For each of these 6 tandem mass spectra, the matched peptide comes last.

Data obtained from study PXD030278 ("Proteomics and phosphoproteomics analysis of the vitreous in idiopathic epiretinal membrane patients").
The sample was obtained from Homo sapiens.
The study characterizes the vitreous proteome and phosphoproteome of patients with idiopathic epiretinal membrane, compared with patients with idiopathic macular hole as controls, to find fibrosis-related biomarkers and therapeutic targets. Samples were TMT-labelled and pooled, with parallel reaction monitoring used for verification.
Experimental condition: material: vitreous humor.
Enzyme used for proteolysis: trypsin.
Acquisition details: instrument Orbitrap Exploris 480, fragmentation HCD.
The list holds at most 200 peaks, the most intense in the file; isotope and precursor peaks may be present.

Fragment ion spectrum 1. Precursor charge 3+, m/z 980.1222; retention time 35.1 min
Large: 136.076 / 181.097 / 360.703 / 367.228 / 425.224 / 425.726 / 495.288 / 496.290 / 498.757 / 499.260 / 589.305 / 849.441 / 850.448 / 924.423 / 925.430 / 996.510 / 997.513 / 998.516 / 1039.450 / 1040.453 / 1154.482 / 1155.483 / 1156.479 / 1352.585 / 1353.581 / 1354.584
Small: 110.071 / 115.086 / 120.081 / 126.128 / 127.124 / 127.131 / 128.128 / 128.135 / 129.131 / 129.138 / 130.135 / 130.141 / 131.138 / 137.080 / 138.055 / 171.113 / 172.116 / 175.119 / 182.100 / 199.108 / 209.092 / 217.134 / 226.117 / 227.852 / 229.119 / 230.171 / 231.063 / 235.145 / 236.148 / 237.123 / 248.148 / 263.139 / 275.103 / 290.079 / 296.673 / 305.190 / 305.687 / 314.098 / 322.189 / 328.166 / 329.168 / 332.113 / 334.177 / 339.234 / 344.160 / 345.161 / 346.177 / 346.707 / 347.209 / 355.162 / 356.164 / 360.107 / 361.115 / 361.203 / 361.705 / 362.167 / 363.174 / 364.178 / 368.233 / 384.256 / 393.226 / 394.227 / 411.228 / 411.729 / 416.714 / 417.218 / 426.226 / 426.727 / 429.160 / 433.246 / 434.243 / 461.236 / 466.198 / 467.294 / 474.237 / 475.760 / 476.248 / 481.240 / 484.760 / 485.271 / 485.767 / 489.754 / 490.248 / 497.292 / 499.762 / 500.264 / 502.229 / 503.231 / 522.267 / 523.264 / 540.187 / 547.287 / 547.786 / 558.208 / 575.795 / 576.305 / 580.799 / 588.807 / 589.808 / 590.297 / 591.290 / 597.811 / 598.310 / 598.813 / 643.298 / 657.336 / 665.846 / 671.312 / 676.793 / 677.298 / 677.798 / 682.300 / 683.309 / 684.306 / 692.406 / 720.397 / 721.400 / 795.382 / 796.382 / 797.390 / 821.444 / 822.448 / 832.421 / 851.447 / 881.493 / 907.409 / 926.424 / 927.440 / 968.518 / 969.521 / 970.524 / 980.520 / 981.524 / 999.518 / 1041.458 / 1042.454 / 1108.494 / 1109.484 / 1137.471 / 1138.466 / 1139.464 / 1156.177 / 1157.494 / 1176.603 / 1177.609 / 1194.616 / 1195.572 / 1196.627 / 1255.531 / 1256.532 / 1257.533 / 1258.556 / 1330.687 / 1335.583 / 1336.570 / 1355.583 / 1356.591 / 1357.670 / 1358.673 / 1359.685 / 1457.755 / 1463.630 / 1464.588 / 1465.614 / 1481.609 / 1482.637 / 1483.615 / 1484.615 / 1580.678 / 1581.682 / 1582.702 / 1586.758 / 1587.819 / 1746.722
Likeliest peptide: [+229.1629]-HQPQEFPTYVEPTN[+0.9840]DEIC[+57.0215]EAFR selected as M+1
ID confidence: 0.90
Calculated mass: 2936.3490 Da
Observed mass: 2937.345 Da (M+1 peak)
Order not shown by the fragments: none
Fragment assignments: 175.119 [y1]; 322.189 [y2]; 393.226 [y3]; 522.267 [y4]; 682.300 [y5]; 795.382 [y6]; 924.423 [y7]; 1039.450 [y8]; 1154.482 [y9]; 1255.531 [y10]; 1352.585 [y11]; 676.793 [y11^2]; 1481.609 [y12]; 1580.678 [y13]; 1109.484 [y18^2]; 367.228 [b1]; 495.288 [b2]; 248.148 [b2^2]; 296.673 [b3^2]; 720.397 [b4]; 360.703 [b4^2]; 849.441 [b5]; 425.224 [b5^2]; 996.510 [b6]; 498.757 [b6^2]; 547.287 [b7^2]; 1194.616 [b8]; 597.811 [b8^2]; 1357.670 [b9]; 907.409 [y7-NH3]; 1463.630 [y12-H2O]; 1464.588 [y12-NH3]; 832.421 [b5-NH3]; 416.714 [b5-NH3^2]; 489.754 [b6-H2O^2]; 490.248 [b6-NH3^2]; 1176.603 [b8-H2O]; 588.807 [b8-H2O^2]; 589.305 [b8-NH3^2]; 339.234 [a1]; 467.294 [a2]; 692.406 [a4]; 821.444 [a5]; 968.518 [a6]; 171.113 [internal PT-CO]; 181.097 [internal PT-H2O]; 199.108 [internal PT]; 226.117 [internal QP]; 229.119 [internal VE]; 231.063 [internal N[+0.9840]D]; 235.145 [internal YV-CO]; 263.139 [internal YV]; 290.079 [internal C[+57.0215]E]; 328.166 [internal FPT-H2O]; 346.177 [internal FPT]; 355.162 [internal PQE]; 361.115 [internal C[+57.0215]EA]; 429.160 [internal PTN[+0.9840]D]; 461.236 [internal PTYV]; 502.229 [internal PQEF]; 558.208 [internal PTN[+0.9840]DE]; 110.071 [imm(H)]; 120.081 [imm(F)]; 136.076 [imm(Y)]; 230.171 [intact tag]; 126.128 [reporter]; 127.124 [reporter]; 127.131 [reporter]; 128.128 [reporter]; 128.135 [reporter]; 129.131 [reporter]; 129.138 [reporter]; 130.135 [reporter]; 130.141 [reporter]; 131.138 [reporter]; 137.080 [imm(Y)+i]; 172.116 [internal PT-CO+i]; 182.100 [internal PT-H2O+i]; 236.148 [internal YV-CO+i]; 329.168 [internal FPT-H2O+i]; 356.164 [internal PQE+i]; 361.203 [b4^2+i]; 361.705 [b4^2+2i]; 368.233 [b1+i]; 394.227 [y3+i]; 417.218 [b5-NH3^2+i]; 425.726 [b5^2+i]; 426.226 [b5^2+2i]; 426.727 [b5^2+3i]; 496.290 [b2+i]; 497.292 [b2+2i]; 499.260 [b6^2+i]; 499.762 [b6^2+2i]; 500.264 [b6^2+3i]; 503.231 [internal PQEF+i]; 547.786 [b7^2+i]; 589.808 [b8-NH3^2+i]; 598.310 [b8^2+i]; 598.813 [b8^2+2i]; 677.298 [y11^2+i]; 677.798 [y11^2+2i]; 683.309 [y5+i]; 721.400 [b4+i]; 796.382 [y6+i]; 797.390 [y6+2i]; 822.448 [a5+i]; 850.448 [b5+i]; 851.447 [b5+2i]; 925.430 [y7+i]; 969.521 [a6+i]; 970.524 [a6+2i]; 997.513 [b6+i]; 998.516 [b6+2i]; 999.518 [b6+3i]; 1040.453 [y8+i]; 1041.458 [y8+2i]; 1042.454 [y8+3i]; 1155.483 [y9+i]; 1156.479 [y9+2i]; 1177.609 [b8-H2O+i]; 1256.532 [y10+i]; 1257.533 [y10+2i]; 1353.581 [y11+i]; 1354.584 [y11+2i]; 1355.583 [y11+3i]; 1358.673 [b9+i]; 1359.685 [b9+2i]; 1581.682 [y13+i]

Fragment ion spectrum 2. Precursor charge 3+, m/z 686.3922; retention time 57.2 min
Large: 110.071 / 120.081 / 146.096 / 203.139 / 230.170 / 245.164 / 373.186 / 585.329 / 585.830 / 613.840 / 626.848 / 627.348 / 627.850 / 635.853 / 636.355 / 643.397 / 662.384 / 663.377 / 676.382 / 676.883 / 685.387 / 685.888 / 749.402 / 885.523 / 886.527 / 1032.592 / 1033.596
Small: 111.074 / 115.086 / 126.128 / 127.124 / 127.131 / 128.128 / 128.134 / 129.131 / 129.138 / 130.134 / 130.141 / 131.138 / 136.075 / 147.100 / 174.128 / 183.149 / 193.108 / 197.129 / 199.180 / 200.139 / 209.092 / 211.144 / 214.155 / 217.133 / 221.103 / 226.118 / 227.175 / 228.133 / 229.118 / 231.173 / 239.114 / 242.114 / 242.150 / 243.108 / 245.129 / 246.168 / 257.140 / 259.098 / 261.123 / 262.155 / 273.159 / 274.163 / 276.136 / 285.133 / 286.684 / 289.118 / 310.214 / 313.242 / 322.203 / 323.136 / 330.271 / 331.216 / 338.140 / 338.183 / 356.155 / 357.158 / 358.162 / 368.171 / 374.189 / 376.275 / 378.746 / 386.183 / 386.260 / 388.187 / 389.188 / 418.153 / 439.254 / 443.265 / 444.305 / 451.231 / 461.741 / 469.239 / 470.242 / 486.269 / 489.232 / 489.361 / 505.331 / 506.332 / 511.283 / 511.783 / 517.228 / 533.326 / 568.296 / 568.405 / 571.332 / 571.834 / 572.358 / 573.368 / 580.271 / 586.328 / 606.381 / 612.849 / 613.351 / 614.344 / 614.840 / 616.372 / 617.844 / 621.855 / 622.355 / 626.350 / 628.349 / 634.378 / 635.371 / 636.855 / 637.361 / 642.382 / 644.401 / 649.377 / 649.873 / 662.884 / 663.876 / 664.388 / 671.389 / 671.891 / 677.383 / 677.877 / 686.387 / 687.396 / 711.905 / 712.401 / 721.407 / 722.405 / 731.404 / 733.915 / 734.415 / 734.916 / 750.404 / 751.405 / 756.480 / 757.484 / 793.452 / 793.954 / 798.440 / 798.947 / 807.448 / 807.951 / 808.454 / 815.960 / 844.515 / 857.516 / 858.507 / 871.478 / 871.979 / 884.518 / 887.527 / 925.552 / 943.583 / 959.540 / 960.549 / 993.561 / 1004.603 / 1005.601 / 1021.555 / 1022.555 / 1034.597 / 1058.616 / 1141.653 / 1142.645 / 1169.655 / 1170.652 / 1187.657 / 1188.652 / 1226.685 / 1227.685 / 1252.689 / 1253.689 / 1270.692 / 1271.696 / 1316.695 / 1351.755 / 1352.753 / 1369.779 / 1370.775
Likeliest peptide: [+229.1629]-TLQALEFHTVPFQLLA
ID confidence: 0.99
Calculated mass: 2056.1560 Da
Protein: Galectin-3-binding protein (LGALS3BP, Q08380)
Position in protein: 377-392
Observed mass: 2056.155 Da
Order not shown by the fragments: L15-A16
Fragment assignments: 203.139 [y2]; 331.216 [b1]; 444.305 [b2]; 572.358 [b3]; 643.397 [b4]; 756.480 [b5]; 885.523 [b6]; 1032.592 [b7]; 1169.655 [b8]; 585.329 [b8^2]; 1270.692 [b9]; 635.853 [b9^2]; 1369.779 [b10]; 733.915 [b11^2]; 807.448 [b12^2]; 871.478 [b13^2]; 1252.689 [b9-H2O]; 626.848 [b9-H2O^2]; 1351.755 [b10-H2O]; 676.382 [b10-H2O^2]; 798.440 [b12-H2O^2]; 1004.603 [a7]; 1141.653 [a8]; 197.129 [internal VP]; 199.180 [internal LL-CO]; 214.155 [internal LQ-CO]; 217.133 [internal PF-CO]; 221.103 [internal HT-H2O]; 227.175 [internal LL]; 239.114 [internal HT]; 242.150 [internal LQ]; 245.129 [internal PF]; 257.140 [internal FH-CO]; 276.136 [internal FQ]; 285.133 [internal FH]; 338.183 [internal HTV]; 368.171 [internal FHT-H2O]; 373.186 [internal PFQ]; 386.183 [internal FHT]; 486.269 [internal PFQL]; 110.071 [imm(H)]; 120.081 [imm(F)]; 230.170 [intact tag]; 126.128 [reporter]; 127.124 [reporter]; 127.131 [reporter]; 128.128 [reporter]; 128.134 [reporter]; 129.131 [reporter]; 129.138 [reporter]; 130.134 [reporter]; 130.141 [reporter]; 131.138 [reporter]; 111.074 [imm(H)+i]; 231.173 [intact tag+i]; 374.189 [internal PFQ+i]; 585.830 [b8^2+i]; 586.328 [b8^2+2i]; 627.348 [b9-H2O^2+i]; 627.850 [b9-H2O^2+2i]; 628.349 [b9-H2O^2+3i]; 636.355 [b9^2+i]; 636.855 [b9^2+2i]; 637.361 [b9^2+3i]; 644.401 [b4+i]; 676.883 [b10-H2O^2+i]; 677.383 [b10-H2O^2+2i]; 734.415 [b11^2+i]; 734.916 [b11^2+2i]; 757.484 [b5+i]; 798.947 [b12-H2O^2+i]; 807.951 [b12^2+i]; 808.454 [b12^2+2i]; 871.979 [b13^2+i]; 886.527 [b6+i]; 887.527 [b6+2i]; 1005.601 [a7+i]; 1033.596 [b7+i]; 1034.597 [b7+2i]; 1170.652 [b8+i]; 1253.689 [b9-H2O+i]; 1271.696 [b9+i]; 1352.753 [b10-H2O+i]; 1370.775 [b10+i]

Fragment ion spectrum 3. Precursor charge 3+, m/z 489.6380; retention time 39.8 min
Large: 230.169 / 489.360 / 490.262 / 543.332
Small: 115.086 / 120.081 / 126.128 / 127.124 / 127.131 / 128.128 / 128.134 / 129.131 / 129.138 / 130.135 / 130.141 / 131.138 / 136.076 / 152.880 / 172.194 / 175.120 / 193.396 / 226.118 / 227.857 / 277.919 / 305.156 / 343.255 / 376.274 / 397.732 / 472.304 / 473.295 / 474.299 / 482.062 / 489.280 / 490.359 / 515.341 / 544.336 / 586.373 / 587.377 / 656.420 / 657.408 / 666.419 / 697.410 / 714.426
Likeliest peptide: [+229.1629]-IEAIPQID[-18.0106]K[+229.1629]
ID confidence: 0.90
Calculated mass: 1465.8910 Da
Protein: Glutathione S-transferase class-mu 26 kDa isozyme (P08515)
Position in protein: 183-191
Observed mass: 1465.892 Da
Order not shown by the fragments: none
Fragment assignments: 376.274 [y1]; 473.295 [y2]; 586.373 [y3]; 714.426 [y4]; 343.255 [b1]; 472.304 [b2]; 543.332 [b3]; 656.420 [b4]; 697.410 [y4-NH3]; 397.732 [y5-NH3^2]; 515.341 [a3]; 226.118 [internal PQ]; 230.169 [intact tag]; 126.128 [reporter]; 127.124 [reporter]; 127.131 [reporter]; 128.128 [reporter]; 128.134 [reporter]; 129.131 [reporter]; 129.138 [reporter]; 130.135 [reporter]; 130.141 [reporter]; 131.138 [reporter]; 474.299 [y2+i]; 544.336 [b3+i]; 587.377 [y3+i]

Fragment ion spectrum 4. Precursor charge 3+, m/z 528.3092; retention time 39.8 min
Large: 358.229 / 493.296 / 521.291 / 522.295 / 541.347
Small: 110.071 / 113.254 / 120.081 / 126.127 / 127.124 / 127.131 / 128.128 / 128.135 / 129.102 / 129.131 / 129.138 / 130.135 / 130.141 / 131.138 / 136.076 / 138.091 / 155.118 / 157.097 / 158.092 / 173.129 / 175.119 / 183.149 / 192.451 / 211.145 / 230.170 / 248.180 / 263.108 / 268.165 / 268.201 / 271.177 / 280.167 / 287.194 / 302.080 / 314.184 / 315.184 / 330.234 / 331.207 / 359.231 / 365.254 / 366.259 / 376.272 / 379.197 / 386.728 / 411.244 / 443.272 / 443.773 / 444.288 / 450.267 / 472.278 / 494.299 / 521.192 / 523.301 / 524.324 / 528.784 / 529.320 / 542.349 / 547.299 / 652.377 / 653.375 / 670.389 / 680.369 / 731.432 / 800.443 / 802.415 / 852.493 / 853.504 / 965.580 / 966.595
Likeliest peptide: [+229.1629]-GAYPLS[-18.0106]IEPIGVR
ID confidence: 0.85
Calculated mass: 1581.9082 Da
Protein: Ceruloplasmin (CP, P00450)
Position in protein: 469-481
Observed mass: 1581.906 Da
Order not shown by the fragments: G11-V12
Fragment assignments: 175.119 [y1]; 331.207 [y3]; 444.288 [y4]; 541.347 [y5]; 271.177 [y5^2]; 670.389 [y6]; 852.493 [y8]; 965.580 [y9]; 287.194 [b1]; 358.229 [b2]; 521.291 [b3]; 731.432 [b5]; 800.443 [b6]; 158.092 [y1-NH3]; 314.184 [y3-NH3]; 524.324 [y5-NH3]; 652.377 [y6-H2O]; 330.234 [a2]; 493.296 [a3]; 129.102 [internal GV-CO]; 157.097 [internal GV]; 183.149 [internal PL-CO]; 211.145 [internal PL]; 268.165 [internal PIG]; 280.167 [internal PLS[-18.0106]]; 522.295 [internal PLS[-18.0106]IE]; 136.076 [imm(Y)]; 230.170 [intact tag]; 126.127 [reporter]; 127.124 [reporter]; 127.131 [reporter]; 128.128 [reporter]; 128.135 [reporter]; 129.131 [reporter]; 129.138 [reporter]; 130.135 [reporter]; 130.141 [reporter]; 131.138 [reporter]; 315.184 [y3-NH3+i]; 359.231 [b2+i]; 494.299 [a3+i]; 523.301 [internal PLS[-18.0106]IE+i]; 542.349 [y5+i]; 653.375 [y6-H2O+i]; 853.504 [y8+i]

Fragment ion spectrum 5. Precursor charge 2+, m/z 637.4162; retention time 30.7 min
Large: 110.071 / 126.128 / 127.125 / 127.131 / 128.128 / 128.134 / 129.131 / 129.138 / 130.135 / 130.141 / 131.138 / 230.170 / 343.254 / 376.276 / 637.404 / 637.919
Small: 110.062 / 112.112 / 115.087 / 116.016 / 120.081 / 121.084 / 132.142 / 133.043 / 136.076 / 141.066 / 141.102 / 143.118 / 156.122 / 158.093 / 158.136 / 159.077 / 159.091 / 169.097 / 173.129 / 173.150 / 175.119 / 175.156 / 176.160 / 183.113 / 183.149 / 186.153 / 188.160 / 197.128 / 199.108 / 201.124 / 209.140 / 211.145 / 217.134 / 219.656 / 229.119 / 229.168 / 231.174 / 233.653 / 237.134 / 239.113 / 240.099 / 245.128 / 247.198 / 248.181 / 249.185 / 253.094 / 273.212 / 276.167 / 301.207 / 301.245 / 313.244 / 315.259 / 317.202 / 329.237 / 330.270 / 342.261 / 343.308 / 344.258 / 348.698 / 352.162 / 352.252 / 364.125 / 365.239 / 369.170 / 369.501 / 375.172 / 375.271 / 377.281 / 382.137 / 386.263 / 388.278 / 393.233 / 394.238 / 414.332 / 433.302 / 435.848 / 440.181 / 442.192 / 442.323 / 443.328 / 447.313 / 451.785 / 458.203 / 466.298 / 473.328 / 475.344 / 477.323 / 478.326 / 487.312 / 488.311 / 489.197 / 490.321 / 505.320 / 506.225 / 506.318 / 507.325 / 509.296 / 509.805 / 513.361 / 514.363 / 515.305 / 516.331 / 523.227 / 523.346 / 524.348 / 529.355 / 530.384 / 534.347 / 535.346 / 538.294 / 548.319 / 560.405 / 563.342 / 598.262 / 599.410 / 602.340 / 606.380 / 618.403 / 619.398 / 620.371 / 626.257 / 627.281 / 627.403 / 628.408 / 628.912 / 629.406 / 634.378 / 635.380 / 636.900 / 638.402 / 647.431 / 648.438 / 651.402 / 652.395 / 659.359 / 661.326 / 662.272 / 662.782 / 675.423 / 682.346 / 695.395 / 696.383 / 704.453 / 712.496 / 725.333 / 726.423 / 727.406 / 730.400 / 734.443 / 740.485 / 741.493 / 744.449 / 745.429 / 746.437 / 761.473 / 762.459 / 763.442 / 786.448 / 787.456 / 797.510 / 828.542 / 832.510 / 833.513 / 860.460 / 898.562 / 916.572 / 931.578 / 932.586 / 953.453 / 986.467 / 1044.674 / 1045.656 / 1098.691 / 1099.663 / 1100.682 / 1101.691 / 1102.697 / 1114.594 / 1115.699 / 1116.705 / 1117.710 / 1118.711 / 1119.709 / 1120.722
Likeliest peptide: [+229.1629]-LVANLGTK[+229.1629]
ID confidence: 0.99
Calculated mass: 1272.8171 Da
Protein: Biotinidase (BTD, P43251)
Position in protein: 169-176
Observed mass: 1272.818 Da
Order not shown by the fragments: none
Fragment assignments: 376.276 [y1]; 477.323 [y2]; 534.347 [y3]; 647.431 [y4]; 761.473 [y5]; 832.510 [y6]; 931.578 [y7]; 466.298 [y7^2]; 343.254 [b1]; 442.323 [b2]; 513.361 [b3]; 627.403 [b4]; 740.485 [b5]; 797.510 [b6]; 898.562 [b7]; 516.331 [y3-H2O]; 744.449 [y5-NH3]; 315.259 [a1]; 414.332 [a2]; 599.410 [a4]; 712.496 [a5]; 230.170 [intact tag]; 126.128 [reporter]; 127.125 [reporter]; 127.131 [reporter]; 128.128 [reporter]; 128.134 [reporter]; 129.131 [reporter]; 129.138 [reporter]; 130.135 [reporter]; 130.141 [reporter]; 131.138 [reporter]; 132.142 [reporter+i]; 231.174 [intact tag+i]; 344.258 [b1+i]; 377.281 [y1+i]; 443.328 [b2+i]; 478.326 [y2+i]; 514.363 [b3+i]; 535.346 [y3+i]; 628.408 [b4+i]; 629.406 [b4+2i]; 648.438 [y4+i]; 741.493 [b5+i]; 833.513 [y6+i]; 932.586 [y7+i]

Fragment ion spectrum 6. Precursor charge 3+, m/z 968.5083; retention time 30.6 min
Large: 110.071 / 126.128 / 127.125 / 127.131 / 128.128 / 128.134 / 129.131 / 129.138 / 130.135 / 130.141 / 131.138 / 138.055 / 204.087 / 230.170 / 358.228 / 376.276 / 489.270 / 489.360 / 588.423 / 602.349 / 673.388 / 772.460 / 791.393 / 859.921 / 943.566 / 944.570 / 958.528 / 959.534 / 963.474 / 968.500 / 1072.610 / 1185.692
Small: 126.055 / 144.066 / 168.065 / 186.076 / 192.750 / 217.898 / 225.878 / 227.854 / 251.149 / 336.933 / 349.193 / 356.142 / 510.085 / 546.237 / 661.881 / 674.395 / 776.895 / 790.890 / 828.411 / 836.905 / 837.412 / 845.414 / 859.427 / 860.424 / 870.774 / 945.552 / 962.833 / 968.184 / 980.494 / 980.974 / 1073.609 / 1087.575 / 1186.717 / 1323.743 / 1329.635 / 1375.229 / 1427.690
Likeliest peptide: [+229.1629]-QMIAVADENQNHHLEPEEVLK[+229.1629] selected as M+1
ID confidence: 0.85
Close rivals: [+229.1629]-QMIAVADENQN[+0.9840]HHLEPEEVLK[+229.1629] (prob. 0.05)
The extra dalton could be deamidation or an isotope peak.
Calculated mass: 2901.5060 Da
Protein: 45 kDa calcium-binding protein (SDF4, Q9BRK5)
Position in protein: 321-341
Observed mass: 2902.503 Da (M+1 peak)
Order not shown by the fragments: A6-D7, N9-H12, P16-E18
Fragment assignments for the first candidate: 376.276 [y1]; 489.360 [y2]; 588.423 [y3]; 943.566 [y6]; 1072.610 [y7]; 1185.692 [y8]; 661.881 [y9^2]; 358.228 [b1]; 489.270 [b2]; 602.349 [b3]; 673.388 [b4]; 772.460 [b5]; 958.528 [b7]; 1087.575 [b8]; 790.890 [b12^2]; 859.427 [b13^2]; 251.149 [internal HL]; 110.071 [imm(H)]; 230.170 [intact tag]; 126.128 [reporter]; 127.125 [reporter]; 127.131 [reporter]; 128.128 [reporter]; 128.134 [reporter]; 129.131 [reporter]; 129.138 [reporter]; 130.135 [reporter]; 130.141 [reporter]; 131.138 [reporter]; 674.395 [b4+i]; 791.393 [b12^2+i]; 859.921 [b13^2+i]; 860.424 [b13^2+2i]; 944.570 [y6+i]; 959.534 [b7+i]; 1073.609 [y7+i]